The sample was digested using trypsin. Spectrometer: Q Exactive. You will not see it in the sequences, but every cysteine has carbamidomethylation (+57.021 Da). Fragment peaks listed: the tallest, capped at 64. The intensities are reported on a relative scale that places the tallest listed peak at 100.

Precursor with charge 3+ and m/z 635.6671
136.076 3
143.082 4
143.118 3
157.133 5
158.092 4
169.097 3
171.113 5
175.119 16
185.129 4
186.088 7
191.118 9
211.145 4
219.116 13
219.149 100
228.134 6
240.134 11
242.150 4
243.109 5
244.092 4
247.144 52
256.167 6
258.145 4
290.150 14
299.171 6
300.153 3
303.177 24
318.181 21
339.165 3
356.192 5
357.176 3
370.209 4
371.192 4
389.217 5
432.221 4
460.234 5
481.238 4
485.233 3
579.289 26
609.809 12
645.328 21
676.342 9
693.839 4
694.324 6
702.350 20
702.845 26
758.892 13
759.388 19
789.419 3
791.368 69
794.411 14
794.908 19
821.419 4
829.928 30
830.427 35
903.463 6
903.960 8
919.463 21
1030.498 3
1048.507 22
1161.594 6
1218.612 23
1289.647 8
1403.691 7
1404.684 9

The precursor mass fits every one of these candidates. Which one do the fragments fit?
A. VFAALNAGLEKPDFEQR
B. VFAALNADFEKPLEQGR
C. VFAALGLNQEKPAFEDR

VFAALNAGLEKPDFEQR, candidate A. b and y ion matches: 23 for A, 14 for B and 11 for C.

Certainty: near certain, 99%
Matched peaks: y1 +R at 175.12 | y2 +Q at 303.18 | y3 +E at 432.22 | y4 +F at 579.29 | y4++ at 290.15 | y6 +PD at 791.37 | y7 +K at 919.46 | y7++ at 460.23 | y8 +E at 1048.51 | y9 +L at 1161.59 | y10 +G at 1218.61 | y10++ at 609.81 | y11 +A at 1289.65 | y11++ at 645.33 | y12 +N at 1403.69 | y12++ at 702.35 | y13++ +L at 758.89 | y14++ +A at 794.41 | y15++ +A at 829.93 | y16++ +F at 903.46 | b2 +VF at 247.14 | b3 +A at 318.18 | b4 +A at 389.22 | y1-NH3 at 158.09 | y8-H2O at 1030.50 | y12-NH3++ at 693.84 | y15-NH3++ at 821.42 | a2 at 219.15 | internal-AA at 143.08 | internal-GL-CO at 143.12 | internal-AL-CO at 157.13 | internal-GL at 171.11 | internal-AL at 185.13 | internal-NA at 186.09 | internal-LN at 228.13 | internal-EK-H2O at 240.13 | internal-AGL at 242.15 | internal-NAG at 243.11 | internal-AAL at 256.17 | internal-EK at 258.15 | internal-ALN at 299.17 | internal-LNAG at 356.19 | internal-AALN at 370.21 | internal-AGLE at 371.19 | y12++ 13C at 702.85 | y13++ 13C at 759.39 | y14++ 13C at 794.91 | y15++ 13C at 830.43 | y16++ 13C at 903.96 | y12 13C at 1404.68